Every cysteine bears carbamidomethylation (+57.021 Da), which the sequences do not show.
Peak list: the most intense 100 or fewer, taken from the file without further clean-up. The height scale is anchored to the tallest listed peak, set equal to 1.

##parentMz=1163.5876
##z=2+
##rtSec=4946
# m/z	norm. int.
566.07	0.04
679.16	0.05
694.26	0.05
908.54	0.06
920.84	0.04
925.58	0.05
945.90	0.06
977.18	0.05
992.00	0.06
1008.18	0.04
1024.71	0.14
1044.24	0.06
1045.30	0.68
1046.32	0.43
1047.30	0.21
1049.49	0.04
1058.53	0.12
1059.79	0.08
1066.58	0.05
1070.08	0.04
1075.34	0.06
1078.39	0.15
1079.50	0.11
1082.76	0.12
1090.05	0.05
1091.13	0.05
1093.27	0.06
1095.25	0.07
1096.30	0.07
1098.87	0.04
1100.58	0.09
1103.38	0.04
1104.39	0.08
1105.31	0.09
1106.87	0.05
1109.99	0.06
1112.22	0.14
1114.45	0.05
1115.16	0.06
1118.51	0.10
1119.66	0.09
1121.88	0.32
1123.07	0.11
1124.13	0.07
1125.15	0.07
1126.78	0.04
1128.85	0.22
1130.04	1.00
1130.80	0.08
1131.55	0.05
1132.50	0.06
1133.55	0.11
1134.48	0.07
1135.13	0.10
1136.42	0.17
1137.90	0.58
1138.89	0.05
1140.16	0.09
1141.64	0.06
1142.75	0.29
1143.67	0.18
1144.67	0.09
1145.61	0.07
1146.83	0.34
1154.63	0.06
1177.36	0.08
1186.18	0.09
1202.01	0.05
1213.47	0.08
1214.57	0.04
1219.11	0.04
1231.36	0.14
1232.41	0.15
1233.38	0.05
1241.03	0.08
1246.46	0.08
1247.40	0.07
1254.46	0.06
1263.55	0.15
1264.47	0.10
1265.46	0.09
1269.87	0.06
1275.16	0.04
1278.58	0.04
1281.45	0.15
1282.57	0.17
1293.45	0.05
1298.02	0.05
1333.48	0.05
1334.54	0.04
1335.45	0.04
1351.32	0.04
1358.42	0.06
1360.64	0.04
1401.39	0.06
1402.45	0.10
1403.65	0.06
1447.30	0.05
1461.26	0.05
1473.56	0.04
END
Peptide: GLWGLVNNAGISVPSGPNEWMK
Confidence: strong, 90%
Mods: none
Molecular formula: C105H160N28O30S
Precursor error: +1.3 ppm
Intensity explained: 18%
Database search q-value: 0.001
Measured neutral mass: 2325.161 Da
Fragment ions: 1045.30 (y9) | 1046.32 (y9 M+1) | 1078.39 (b11-NH3 or y20++) | 1135.13 (y21++) | 1213.47 (y11-H2O) | 1214.57 (y11-H2O M+1) | 1231.36 (y11) | 1263.55 (b13-H2O) | 1281.45 (b13) | 1360.64 (b14-H2O)

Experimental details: Protein digestion was performed with trypsin. Fragmentation was carried out by CID. Expect fragment mass errors of up to 0.5 m/z.